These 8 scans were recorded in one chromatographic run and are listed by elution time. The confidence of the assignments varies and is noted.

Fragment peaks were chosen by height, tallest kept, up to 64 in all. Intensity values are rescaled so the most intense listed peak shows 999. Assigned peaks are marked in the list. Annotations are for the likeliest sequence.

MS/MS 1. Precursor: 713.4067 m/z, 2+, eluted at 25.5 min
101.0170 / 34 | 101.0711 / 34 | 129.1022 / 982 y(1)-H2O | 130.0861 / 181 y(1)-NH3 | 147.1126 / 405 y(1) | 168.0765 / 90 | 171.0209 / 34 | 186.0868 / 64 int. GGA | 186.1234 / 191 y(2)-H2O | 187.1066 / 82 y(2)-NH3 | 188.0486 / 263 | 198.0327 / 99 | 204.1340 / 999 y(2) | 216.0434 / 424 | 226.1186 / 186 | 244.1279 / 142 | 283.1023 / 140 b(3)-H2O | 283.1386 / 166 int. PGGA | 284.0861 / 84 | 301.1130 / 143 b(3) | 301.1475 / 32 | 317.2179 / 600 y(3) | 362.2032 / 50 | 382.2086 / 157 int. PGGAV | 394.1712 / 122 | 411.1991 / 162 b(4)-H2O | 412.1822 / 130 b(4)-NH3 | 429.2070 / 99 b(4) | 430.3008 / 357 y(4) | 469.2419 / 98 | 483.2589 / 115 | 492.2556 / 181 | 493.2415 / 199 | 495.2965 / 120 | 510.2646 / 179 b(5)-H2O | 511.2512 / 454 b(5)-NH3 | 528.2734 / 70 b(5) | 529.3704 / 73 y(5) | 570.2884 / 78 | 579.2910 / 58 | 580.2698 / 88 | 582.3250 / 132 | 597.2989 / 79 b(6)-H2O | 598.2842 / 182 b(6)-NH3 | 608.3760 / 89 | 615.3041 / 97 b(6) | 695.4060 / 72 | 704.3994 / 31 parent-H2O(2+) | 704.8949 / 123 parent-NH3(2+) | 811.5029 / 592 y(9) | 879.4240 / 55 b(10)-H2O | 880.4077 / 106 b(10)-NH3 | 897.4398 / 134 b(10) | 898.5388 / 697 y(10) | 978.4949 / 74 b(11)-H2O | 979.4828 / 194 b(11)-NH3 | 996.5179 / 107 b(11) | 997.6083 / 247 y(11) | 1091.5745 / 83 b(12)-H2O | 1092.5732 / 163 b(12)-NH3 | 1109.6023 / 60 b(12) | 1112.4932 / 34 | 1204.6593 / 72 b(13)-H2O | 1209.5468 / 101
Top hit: (carb)-AGEKVSPGGAVLLGK
How sure: tentative, 45%
Not ruled out: another sequence or form [tentative, 55%]
Observed mass: 1424.799 Da

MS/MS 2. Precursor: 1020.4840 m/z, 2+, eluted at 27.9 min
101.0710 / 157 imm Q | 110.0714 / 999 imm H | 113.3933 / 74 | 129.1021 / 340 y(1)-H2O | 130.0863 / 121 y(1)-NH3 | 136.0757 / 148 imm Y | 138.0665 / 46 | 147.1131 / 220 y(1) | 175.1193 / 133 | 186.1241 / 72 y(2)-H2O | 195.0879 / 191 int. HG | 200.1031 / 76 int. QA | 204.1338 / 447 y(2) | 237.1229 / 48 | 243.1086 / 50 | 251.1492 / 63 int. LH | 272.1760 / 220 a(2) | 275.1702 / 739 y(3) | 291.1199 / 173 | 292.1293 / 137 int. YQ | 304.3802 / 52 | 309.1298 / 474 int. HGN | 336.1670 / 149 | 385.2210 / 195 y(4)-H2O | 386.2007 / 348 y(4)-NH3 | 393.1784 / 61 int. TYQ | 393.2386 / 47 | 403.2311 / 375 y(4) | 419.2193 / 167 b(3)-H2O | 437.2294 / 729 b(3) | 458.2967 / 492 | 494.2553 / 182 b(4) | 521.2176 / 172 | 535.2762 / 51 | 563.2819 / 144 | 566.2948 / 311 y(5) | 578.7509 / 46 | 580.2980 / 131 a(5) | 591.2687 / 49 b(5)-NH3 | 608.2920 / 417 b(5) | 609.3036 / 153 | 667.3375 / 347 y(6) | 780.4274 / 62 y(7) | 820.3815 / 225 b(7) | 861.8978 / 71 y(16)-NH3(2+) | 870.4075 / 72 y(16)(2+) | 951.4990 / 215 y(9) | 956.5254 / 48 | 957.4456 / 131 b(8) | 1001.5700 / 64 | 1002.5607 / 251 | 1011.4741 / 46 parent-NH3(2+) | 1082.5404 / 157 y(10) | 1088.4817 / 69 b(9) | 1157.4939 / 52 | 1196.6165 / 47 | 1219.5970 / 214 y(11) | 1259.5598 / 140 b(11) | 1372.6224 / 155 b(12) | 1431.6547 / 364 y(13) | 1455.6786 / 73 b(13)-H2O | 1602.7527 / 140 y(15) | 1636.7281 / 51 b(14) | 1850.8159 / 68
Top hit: WLHGNPDHMGNITYQAGK at M+1
How sure: confident, 99%
Bonds covered: 14 of 17 | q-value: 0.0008 | Observed mass: 2038.953 Da (M+1 peak)

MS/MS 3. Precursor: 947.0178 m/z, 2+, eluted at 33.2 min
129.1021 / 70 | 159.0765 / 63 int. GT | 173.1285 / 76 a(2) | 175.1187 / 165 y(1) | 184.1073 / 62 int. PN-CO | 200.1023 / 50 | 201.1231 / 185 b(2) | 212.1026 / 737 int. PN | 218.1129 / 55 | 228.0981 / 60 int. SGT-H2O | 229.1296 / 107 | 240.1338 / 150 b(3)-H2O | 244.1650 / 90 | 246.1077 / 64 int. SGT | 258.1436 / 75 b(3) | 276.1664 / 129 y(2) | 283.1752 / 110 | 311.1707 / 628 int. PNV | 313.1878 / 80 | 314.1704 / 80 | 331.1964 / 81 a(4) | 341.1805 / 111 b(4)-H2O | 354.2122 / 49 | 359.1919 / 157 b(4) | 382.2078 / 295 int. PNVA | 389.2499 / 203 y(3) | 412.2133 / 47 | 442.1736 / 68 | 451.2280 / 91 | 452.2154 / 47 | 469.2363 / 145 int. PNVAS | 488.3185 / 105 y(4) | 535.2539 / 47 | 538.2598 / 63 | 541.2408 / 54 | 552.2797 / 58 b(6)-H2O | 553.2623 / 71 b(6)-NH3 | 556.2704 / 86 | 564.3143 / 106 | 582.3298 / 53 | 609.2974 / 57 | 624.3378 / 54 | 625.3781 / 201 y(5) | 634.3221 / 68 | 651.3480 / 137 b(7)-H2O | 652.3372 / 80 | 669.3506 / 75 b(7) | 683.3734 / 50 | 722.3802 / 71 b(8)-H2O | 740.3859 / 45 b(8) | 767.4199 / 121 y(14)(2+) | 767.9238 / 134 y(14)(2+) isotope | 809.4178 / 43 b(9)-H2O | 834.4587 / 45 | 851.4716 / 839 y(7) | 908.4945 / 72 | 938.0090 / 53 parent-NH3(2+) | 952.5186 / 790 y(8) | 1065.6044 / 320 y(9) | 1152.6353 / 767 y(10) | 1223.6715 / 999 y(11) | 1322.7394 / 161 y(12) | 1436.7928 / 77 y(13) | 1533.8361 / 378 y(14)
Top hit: LSGTPNVASITPEHVITR at M+1
How sure: confident, 99%
Bonds covered: 15 of 17 | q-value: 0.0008 | Observed mass: 1892.021 Da (M+1 peak)

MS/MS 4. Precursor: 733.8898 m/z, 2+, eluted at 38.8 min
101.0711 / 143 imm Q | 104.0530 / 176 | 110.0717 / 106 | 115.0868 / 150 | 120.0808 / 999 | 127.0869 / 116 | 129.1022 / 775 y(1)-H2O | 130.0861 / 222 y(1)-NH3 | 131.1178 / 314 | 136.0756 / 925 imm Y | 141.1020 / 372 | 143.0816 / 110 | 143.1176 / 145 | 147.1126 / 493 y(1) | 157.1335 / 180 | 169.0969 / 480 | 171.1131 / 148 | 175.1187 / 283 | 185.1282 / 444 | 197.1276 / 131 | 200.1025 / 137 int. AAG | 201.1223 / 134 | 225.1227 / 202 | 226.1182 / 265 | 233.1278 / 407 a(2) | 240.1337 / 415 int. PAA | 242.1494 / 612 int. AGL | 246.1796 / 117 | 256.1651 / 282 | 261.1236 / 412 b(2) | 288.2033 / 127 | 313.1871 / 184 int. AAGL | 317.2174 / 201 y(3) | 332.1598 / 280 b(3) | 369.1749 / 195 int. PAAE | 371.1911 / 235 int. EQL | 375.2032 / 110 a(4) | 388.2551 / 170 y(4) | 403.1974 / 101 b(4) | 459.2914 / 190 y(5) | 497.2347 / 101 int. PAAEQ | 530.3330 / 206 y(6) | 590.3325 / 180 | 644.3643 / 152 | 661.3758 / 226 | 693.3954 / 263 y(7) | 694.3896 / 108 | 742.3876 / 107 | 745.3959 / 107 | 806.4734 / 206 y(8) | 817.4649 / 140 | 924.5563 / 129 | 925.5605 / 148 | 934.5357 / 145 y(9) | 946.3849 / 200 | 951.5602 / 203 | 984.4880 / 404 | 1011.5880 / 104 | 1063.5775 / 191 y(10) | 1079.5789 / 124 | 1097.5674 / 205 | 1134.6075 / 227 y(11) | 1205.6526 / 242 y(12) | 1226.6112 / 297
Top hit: YPAAEQLYAAAGLK at M+1
How sure: confident, 99%
Bonds covered: 11 of 13 | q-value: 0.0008 | Observed mass: 1465.765 Da (M+1 peak)

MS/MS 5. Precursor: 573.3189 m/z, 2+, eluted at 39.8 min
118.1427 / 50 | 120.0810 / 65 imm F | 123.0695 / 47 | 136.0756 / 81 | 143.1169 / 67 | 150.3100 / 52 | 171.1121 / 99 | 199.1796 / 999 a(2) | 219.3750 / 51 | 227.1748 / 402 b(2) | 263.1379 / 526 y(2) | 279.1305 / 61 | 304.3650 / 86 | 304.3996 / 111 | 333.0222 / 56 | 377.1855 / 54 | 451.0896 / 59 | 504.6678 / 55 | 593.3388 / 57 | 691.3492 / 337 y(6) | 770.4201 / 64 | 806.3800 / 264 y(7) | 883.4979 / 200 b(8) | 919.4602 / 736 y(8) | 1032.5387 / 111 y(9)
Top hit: LLLDSRANPF
How sure: confident, 99%
Bonds covered: 5 of 9 | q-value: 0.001 | Observed mass: 1144.623 Da | Specificity: one end was not made by the enzyme

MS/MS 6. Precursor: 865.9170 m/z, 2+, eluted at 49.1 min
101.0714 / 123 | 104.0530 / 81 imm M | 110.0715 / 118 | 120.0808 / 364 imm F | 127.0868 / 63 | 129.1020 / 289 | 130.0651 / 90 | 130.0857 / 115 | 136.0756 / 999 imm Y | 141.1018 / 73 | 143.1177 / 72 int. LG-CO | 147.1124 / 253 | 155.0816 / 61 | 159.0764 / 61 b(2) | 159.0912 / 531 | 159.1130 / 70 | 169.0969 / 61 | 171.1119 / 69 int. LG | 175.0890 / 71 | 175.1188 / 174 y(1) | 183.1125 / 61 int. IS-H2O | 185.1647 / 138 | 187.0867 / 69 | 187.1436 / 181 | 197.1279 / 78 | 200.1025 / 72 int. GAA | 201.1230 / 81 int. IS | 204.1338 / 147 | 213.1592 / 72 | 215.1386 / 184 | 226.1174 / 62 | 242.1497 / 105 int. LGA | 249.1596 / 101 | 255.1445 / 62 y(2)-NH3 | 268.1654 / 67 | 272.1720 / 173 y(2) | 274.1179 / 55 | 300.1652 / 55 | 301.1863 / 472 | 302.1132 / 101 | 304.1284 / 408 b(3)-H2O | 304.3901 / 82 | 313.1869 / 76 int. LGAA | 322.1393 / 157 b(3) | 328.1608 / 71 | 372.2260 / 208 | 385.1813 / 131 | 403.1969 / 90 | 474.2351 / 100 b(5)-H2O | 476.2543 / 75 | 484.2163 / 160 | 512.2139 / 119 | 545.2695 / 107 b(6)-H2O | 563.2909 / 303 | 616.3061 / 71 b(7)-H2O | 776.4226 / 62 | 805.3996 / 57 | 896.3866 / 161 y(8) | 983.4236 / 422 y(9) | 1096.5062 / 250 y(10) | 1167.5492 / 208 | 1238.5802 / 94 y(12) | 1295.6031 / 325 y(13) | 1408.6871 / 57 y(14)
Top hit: ASYLGAAISSMDSGFPR at M+1
How sure: confident, 99%
Bonds covered: 9 of 16 | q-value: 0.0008 | Observed mass: 1729.819 Da (M+1 peak)

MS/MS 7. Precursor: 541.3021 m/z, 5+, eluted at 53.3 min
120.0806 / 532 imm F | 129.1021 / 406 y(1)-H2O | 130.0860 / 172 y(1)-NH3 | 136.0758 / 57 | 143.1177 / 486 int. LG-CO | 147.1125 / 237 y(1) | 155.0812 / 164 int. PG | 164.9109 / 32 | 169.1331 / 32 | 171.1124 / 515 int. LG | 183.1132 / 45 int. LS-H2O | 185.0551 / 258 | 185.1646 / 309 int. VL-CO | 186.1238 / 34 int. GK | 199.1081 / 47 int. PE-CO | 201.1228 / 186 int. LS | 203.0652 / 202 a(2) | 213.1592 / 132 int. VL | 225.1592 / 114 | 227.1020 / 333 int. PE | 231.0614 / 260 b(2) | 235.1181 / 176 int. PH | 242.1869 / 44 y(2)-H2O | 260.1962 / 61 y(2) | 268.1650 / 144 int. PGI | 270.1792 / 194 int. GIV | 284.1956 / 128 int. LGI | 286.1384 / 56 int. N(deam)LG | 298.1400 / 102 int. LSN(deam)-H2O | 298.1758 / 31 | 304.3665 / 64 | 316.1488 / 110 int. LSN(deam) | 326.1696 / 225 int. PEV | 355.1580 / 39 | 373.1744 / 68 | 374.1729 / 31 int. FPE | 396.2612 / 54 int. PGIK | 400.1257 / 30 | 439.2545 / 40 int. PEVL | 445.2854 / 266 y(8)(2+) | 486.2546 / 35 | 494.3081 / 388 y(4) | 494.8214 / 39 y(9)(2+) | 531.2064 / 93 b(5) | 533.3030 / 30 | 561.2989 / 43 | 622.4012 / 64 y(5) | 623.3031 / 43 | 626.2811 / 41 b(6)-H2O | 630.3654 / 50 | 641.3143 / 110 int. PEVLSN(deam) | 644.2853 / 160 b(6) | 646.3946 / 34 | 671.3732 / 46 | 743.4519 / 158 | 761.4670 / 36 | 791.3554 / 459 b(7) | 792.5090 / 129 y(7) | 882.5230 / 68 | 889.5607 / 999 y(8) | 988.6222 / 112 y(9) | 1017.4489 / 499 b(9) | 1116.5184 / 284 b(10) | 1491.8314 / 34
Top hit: DDDGKLFPEVLSN(deam)LGIVPGIKPHLK
How sure: leaning, 65%
Not ruled out: DDDGKLFPEVLSNLGIVPGIKPHLK at M+1 [doubtful, 25%]
The extra dalton could be deamidation or an isotope peak.
Observed mass: 2701.474 Da

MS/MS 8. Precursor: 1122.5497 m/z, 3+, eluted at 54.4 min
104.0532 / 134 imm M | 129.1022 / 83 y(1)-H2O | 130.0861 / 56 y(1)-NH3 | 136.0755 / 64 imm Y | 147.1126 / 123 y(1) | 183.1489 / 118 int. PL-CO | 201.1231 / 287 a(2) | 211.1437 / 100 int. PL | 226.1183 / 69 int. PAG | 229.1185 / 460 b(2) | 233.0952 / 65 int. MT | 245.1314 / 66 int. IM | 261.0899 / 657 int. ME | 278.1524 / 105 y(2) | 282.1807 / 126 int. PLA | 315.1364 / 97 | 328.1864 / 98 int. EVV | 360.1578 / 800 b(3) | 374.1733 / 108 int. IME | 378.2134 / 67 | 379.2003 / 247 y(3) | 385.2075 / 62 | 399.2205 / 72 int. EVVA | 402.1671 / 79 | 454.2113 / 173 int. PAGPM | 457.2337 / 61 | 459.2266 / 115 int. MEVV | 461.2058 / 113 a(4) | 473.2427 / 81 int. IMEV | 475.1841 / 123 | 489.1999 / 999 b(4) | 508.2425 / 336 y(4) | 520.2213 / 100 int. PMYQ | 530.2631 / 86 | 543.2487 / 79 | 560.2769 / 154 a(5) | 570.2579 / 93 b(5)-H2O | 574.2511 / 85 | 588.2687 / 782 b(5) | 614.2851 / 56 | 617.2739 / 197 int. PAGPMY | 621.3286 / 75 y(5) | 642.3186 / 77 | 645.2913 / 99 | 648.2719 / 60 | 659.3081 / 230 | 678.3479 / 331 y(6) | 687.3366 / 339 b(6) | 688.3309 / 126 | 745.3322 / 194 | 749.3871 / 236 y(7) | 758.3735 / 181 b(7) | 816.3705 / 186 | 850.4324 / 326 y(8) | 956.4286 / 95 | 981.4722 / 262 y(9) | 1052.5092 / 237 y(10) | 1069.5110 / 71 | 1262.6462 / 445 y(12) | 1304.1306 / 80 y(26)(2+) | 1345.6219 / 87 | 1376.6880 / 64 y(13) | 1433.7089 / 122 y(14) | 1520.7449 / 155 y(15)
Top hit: DIMEVVAPAGPMYQAGTLSGNPLAMTAGIETMK at M+1
How sure: confident, 99%
Bonds covered: 20 of 32 | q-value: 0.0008 | Observed mass: 3364.627 Da (M+1 peak)

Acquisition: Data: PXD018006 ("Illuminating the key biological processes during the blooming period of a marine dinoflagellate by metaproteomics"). Source organism: Prorocentrum donghaiense. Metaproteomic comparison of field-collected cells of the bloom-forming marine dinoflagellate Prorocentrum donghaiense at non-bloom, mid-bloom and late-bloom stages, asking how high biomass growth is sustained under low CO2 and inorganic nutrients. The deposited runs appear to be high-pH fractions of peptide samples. Sample details: material: cells (field phytoplankton); setting: coastal sea, dinoflagellate bloom area; extract: tryptic peptides, high-pH reversed-phase fraction. Digestion protease: trypsin. Data were collected with HCD fragmentation on Q Exactive HF.